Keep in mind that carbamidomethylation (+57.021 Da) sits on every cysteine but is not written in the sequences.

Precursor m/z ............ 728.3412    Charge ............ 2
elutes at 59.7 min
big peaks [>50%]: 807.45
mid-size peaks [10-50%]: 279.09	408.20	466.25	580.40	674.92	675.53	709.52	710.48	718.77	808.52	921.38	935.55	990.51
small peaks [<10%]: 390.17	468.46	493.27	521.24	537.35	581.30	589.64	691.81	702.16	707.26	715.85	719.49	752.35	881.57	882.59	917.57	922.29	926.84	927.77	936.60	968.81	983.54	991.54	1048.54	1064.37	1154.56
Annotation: 466.25 y4, 581.30 y5 +D, 710.48 y6 +E, 807.45 y7 +P, 935.55 y8 +K, 468.46 y8(2+), 1048.54 y9 +I, 279.09 b2 +YD, 408.20 b3 +E, 521.24 b4 +I, 990.51 b8, 917.57 y8-H2O, 580.40 y10-H2O(2+), 390.17 b3-H2O, 493.27 a4, 719.49 precursor-H2O(2+), 808.52 y7 M+1, 936.60 y8 M+1, 991.54 b8 M+1
Proposed peptide: YDEIKPEDFGSR
ID confidence: near certain, 99%
Mods: none
Molecular formula: C64H94N16O23
Mass error: +0.1 ppm
Share of listed intensity explained: 67%
Backbone bonds with an ion: 7 of 11
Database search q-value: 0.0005
Protein match: Protein GTS1 (GTS1, P40956)
Position in protein: 134-145

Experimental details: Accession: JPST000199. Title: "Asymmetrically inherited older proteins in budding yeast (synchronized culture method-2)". Sample species: Saccharomyces cerevisiae. Sample details: run type: fraction series; material: mother cells; time: one synchronized cell cycle from virgin G1 cells; fraction: 3. Cleaved with trypsin. For these measurements the instrument was LTQ Orbitrap. Expect fragment mass errors of up to 0.5 m/z.